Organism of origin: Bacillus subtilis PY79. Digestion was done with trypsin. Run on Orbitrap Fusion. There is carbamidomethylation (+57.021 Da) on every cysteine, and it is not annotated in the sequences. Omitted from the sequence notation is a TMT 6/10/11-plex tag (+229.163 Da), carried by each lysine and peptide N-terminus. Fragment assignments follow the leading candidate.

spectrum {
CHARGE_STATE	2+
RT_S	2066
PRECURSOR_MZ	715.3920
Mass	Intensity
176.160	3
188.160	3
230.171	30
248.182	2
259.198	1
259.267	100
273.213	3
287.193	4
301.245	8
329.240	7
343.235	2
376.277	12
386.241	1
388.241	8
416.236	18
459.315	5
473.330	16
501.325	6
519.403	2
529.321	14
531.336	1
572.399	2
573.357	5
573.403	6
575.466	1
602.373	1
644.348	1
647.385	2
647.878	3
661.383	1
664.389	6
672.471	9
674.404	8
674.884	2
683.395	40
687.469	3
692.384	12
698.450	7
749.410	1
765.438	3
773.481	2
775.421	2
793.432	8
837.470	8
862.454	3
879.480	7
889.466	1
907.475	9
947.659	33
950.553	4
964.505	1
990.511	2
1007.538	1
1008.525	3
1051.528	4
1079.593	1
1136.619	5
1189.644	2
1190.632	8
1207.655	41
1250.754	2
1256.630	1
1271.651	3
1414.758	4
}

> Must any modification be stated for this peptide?
Yes, specifically oxidation on M7.

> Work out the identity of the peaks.
230.171 -> whole tag, 259.198 -> a1, 287.193 -> b1, 376.277 -> y1, 388.241 -> a2, 416.236 -> b2, 459.315 -> y2-CH4SO, 501.325 -> a3, 529.321 -> b3, 573.357 -> y3-CH4SO, 664.389 -> a4, 674.404 -> y4-CH4SO, 683.395 -> precursor-CH4SO 2+, 692.384 -> b4, 765.438 -> a5, 775.421 -> b5-H2O, 793.432 -> b5, 837.470 -> y5-CH4SO, 879.480 -> a6, 889.466 -> b6-H2O, 907.475 -> b6, 950.553 -> y6-CH4SO, 990.511 -> b7-CH4SO, 1079.593 -> y7-CH4SO

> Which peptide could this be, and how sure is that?
GELYTNM[Oxidation]K
Est. probability: 99%
Alternative assignments: none found

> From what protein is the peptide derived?
Foldase protein PrsA (prsA, P24327), residues 39 to 46.

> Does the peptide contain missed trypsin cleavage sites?
None present.